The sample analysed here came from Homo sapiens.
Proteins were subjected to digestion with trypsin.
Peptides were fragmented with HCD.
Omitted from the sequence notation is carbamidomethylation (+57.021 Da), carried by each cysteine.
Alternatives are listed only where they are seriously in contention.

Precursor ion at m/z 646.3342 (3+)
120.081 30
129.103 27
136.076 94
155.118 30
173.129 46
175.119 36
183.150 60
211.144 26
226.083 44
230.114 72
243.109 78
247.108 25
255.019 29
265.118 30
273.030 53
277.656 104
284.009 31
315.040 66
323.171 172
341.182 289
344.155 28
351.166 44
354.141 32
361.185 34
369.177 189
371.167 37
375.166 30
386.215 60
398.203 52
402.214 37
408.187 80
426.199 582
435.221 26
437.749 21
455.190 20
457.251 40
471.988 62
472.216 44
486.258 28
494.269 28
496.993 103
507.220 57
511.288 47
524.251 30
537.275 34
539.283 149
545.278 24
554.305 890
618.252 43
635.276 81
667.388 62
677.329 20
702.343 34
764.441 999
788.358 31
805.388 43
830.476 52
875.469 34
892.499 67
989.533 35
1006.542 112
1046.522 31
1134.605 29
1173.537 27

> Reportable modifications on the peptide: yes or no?
Yes; cyclisation to pyroglutamate on the N-terminus.

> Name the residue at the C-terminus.
Arginine, i.e. R.

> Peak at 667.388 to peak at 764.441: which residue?
The residue matching the gap of 97.053 is proline (P), residue mass 97.053.

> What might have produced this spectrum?
[Gln->pyro-Glu]-QGSIGLYTQNQPLPAGGPR
How sure: high, 99%

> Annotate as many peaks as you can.
764.441 y8, 554.305 y6, 426.199 b5, 341.182 a4, 369.177 b4, 539.283 b6, 1006.542 y10, 277.656 y6++, 136.076 Y immonium, 408.187 b5-H2O, 243.109 internal-QN, 230.114 internal-TQ, 892.499 y9, 667.388 y7, 183.150 internal-PL-CO, 386.215 y4, 507.220 internal-YTQN, 398.203 a5, 511.288 a6, 351.166 b4-H2O, 472.216 internal-TQNQ, 457.251 y5, 371.167 internal-QNQ, 175.119 y1, 875.469 y9-NH3, 702.343 b7, 537.275 y6-NH3, 265.118 internal-YT, 1134.605 y11, 344.155 internal-TQN, 211.144 internal-PL, 435.221 internal-GLYT, 247.108 internal-YT-H2O

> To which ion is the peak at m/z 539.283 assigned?
At m/z 539.283 the ion is b6, which denotes the first 6 residues (QGSIGL), charge 1+.